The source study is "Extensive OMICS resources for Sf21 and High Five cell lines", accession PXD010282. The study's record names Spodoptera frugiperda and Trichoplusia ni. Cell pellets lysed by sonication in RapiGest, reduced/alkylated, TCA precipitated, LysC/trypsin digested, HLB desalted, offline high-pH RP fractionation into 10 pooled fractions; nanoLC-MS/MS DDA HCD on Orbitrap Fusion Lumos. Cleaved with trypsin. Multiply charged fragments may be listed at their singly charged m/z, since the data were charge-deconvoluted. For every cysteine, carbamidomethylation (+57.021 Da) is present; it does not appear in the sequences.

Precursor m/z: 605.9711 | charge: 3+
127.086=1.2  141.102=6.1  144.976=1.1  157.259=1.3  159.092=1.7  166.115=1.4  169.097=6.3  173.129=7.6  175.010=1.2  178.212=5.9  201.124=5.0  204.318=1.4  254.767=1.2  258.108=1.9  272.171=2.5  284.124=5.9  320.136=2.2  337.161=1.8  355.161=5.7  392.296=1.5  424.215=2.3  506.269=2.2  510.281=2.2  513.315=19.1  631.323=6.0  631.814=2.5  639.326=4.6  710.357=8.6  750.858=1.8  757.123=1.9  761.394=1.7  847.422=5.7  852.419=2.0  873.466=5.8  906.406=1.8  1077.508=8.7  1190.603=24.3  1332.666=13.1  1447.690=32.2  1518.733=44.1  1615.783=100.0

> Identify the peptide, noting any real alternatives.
{"LSPADAALTEHAEHTPR": "firm, 99%"}

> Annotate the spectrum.
ion	m/z
y2	272.17
y4	510.28
y5	639.33
y6	710.36
y7	847.42
y7++	424.22
y9	1077.51
y10	1190.60
y11++	631.32
y12	1332.67
y13	1447.69
y14	1518.73
y15	1615.78
b2	201.12
y14-H2O++	750.86
a2	173.13
int PA-CO	141.10
int PA	169.10
int ADA	258.11
int PAD	284.12
int PADA	355.16

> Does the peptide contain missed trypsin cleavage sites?
No, none.

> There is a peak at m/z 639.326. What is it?
You are looking at y5 at m/z 639.326, which corresponds to the last 5 residues (EHTPR), charge 1+.

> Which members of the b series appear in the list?
b2.

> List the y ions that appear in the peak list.
y2, y4, y5, y6, y7, y9, y10, y11, y12, y13, y14 and y15.